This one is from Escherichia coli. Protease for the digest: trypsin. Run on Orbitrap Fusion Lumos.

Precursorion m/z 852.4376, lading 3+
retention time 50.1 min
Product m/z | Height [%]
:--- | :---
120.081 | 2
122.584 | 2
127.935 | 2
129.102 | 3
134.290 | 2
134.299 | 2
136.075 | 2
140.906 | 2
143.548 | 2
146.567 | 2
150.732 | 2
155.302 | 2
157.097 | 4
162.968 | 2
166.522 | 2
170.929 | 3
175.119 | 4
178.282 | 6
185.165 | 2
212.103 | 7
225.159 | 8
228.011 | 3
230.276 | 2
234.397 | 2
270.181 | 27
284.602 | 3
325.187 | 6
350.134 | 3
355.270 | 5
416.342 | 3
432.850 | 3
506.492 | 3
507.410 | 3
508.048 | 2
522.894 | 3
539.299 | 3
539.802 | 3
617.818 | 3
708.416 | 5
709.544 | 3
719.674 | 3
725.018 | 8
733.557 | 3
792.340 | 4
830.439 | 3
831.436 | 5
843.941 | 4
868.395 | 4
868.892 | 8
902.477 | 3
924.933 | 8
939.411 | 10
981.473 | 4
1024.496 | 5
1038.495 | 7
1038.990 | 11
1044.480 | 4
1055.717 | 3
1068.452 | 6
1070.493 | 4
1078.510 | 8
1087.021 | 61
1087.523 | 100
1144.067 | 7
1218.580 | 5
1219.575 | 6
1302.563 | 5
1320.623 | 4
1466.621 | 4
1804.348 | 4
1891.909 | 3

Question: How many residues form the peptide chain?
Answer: 22 residues.

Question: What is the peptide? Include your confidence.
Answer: VGLLPNLINRYPHEFSGGQC(cam)QR (99%)

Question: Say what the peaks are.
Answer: {"y(1)+": 175.119, "y(7)+": 792.340, "y(8)+": 939.411, "y(9)+": 1068.452, "y(11)+": 1302.563, "y(14)++": 868.395, "y(15)++": 924.933, "y(16)++": 981.473, "y(17)++": 1038.495, "y(18)++": 1087.021, "b(2)+": 157.097, "b(3)+": 270.181, "y(18)-NH3++": 1078.510, "a(2)+": 129.102, "LPN internal": 325.187, "PNLINR internal": 708.416, "imm. F": 120.081, "imm. Y": 136.075, "y(17)++ 13C": 1038.990, "y(18)++ 13C": 1087.523}

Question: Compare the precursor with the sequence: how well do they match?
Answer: The calculated m/z comes out at 852.4360, for an error of +1.8 ppm.

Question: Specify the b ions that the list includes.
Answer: b2 and b3.

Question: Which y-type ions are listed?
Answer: y1, y7, y8, y9, y11, y14, y15, y16, y17 and y18.

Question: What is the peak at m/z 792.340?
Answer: The signal at m/z 792.340 is annotated y(7)+: the last 7 residues (SGGQCQR), charge 1+.